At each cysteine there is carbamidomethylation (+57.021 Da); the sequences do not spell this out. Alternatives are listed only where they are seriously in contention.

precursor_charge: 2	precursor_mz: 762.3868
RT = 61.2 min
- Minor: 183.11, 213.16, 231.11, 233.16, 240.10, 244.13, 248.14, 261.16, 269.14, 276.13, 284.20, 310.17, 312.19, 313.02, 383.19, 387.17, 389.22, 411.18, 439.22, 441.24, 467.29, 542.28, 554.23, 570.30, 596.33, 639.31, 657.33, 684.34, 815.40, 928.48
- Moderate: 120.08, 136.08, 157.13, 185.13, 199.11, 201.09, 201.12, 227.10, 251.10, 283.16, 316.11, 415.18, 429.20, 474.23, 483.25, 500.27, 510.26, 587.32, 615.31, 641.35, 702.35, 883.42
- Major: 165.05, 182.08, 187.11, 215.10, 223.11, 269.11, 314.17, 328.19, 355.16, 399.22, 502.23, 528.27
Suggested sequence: DVLAEIPEQFLSY (confidence 99%)
Elemental formula: C71H106N14O23 | Calculated monoisotopic mass: 1522.7555 Da | Mass error: +2.3 ppm | Intensity explained: 77% | Bonds covered: 8 of 12 | Protein match: Copine-8 (CPNE8, Q86YQ8) | Position in protein: 526-538 | Organism: Homo sapiens | Precursor neutral mass: 1522.759 Da
Peaks accounted for: 120.08 is immonium F, 136.08 is immonium Y, 157.13 is internal LA-CO, 182.08 is y1, 183.11 is internal LS-H2O, 185.13 is internal LA, 187.11 is a2, 199.11 is internal PE-CO, 201.09 is internal AE, 201.12 is internal LS, 213.16 is internal VL, 215.10 is b2, 227.10 is internal PE, 233.16 is internal FL-CO, 248.14 is internal QF-CO, 251.10 is y2-H2O, 261.16 is internal FL, 269.11 is y2, 276.13 is internal QF, 284.20 is internal VLA, 310.17 is b3-H2O, 314.17 is internal LAE, 328.19 is b3, 355.16 is internal PEQ, 389.22 is internal QFL, 399.22 is b4, 500.27 is a5, 502.23 is internal PEQF, 510.26 is b5-H2O, 528.27 is b5, 615.31 is internal PEQFL, 639.31 is y5-H2O, 641.35 is b6, 657.33 is y5, 702.35 is internal PEQFLS, 883.42 is y7

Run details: The sample under study is from Homo sapiens. Fragmented using HCD.